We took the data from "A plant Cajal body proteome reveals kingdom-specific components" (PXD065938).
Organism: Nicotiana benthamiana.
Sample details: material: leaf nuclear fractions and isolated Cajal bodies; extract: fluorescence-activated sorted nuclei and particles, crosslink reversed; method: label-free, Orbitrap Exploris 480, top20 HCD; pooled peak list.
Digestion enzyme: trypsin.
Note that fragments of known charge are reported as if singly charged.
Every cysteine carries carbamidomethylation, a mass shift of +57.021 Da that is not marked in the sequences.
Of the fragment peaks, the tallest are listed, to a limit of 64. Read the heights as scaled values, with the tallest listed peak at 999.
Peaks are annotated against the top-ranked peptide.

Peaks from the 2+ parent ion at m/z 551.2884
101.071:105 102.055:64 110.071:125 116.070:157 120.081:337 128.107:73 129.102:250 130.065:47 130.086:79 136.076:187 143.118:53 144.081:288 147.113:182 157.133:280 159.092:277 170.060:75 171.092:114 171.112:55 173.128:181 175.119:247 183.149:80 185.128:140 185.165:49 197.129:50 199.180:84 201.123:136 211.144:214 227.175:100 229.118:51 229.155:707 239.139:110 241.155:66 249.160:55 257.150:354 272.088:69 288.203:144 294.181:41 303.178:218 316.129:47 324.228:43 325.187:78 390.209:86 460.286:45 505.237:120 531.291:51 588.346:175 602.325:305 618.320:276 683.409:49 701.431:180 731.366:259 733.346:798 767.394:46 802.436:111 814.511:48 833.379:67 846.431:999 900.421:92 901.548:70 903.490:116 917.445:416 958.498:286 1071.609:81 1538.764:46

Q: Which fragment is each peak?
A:
ion	m/z
Q immonium	101.07
E immonium	102.06
a2	157.13
W immonium	159.09
y1	175.12
b2	185.13
y2	303.18
y4	531.29
y5	602.33
y6	731.37
y7-NH3	900.42
y7	917.45

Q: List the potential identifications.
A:
1) AIWEAIDQR [99%]

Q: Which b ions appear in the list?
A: b2.

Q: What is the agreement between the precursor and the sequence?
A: With a calculated m/z of 551.2880, the error comes to +0.7 ppm.

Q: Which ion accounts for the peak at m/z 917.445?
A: For m/z 917.445, the assignment is y7: the last 7 residues (WEAIDQR), charge 1+.